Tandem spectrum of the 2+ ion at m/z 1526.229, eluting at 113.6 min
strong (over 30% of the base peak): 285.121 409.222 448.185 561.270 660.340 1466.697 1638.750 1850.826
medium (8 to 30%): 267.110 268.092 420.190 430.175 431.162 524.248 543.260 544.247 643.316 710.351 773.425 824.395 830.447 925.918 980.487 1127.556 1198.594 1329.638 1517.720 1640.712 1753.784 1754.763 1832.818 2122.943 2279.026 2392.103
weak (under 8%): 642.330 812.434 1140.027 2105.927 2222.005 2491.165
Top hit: unknown

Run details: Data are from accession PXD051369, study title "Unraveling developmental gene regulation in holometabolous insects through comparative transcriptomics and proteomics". In terms of species, the sample is from Bombyx mori. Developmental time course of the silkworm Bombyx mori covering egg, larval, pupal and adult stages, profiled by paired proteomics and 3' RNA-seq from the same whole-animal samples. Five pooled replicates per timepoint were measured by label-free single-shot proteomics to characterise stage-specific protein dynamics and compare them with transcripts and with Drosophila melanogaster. Sample details: material: whole animal; time: egg, freshly laid (white); stage: egg. The proteins had been digested by trypsin. The mass spectrometer used was Orbitrap Exploris 480, with HCD as the fragmentation method.